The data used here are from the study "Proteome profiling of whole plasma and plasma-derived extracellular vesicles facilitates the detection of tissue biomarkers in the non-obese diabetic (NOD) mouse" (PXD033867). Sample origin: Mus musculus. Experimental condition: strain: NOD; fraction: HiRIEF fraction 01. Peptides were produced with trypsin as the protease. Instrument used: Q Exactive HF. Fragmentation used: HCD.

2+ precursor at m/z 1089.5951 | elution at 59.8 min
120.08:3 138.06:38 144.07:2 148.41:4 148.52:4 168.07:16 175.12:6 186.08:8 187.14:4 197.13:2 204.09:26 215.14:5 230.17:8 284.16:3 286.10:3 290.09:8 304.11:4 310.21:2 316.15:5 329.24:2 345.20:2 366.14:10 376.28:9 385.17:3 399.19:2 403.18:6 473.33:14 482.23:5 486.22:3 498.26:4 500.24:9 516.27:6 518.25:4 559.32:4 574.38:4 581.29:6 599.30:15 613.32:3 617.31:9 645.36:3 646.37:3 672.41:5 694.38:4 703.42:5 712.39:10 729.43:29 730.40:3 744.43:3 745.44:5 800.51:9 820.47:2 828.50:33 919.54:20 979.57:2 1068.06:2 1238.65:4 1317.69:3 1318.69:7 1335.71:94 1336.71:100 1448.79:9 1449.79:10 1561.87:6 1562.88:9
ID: TLSSEVLIPGFDVNFGTILR (prob. 0.90)
PTMs: none; Calculated mass: 2177.1732 Da; Precursor error: +1.1 ppm; Matched intensity: 53%; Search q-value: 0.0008; Source protein: Apolipoprotein B-100 (Apob, E9Q414); Organism: Mus musculus; Residues the ladder does not order: T1-L2, S3-E5, G10-D12, N14-L19
Interpreted peaks:
| m/z | ion |
|---|---|
| 175.12 | y1 |
| 820.47 | y7 |
| 919.54 | y8 |
| 1238.65 | y11 |
| 1335.71 | y12 |
| 1448.79 | y13 |
| 1561.87 | y14 |
| 215.14 | b2 |
| 518.25 | b5 |
| 617.31 | b6 |
| 730.40 | b7 |
| 1317.69 | y12-H2O |
| 197.13 | b2-H2O |
| 284.16 | b3-H2O |
| 500.24 | b5-H2O |
| 599.30 | b6-H2O |
| 712.39 | b7-H2O |
| 187.14 | a2 |
| 286.10 | SSE-H2O internal |
| 304.11 | SSE internal |
| 316.15 | SEV internal |
| 403.18 | SSEV internal |
| 120.08 | Imm-F |
| 1336.71 | y12+i |
| 1449.79 | y13+i |
| 1562.88 | y14+i |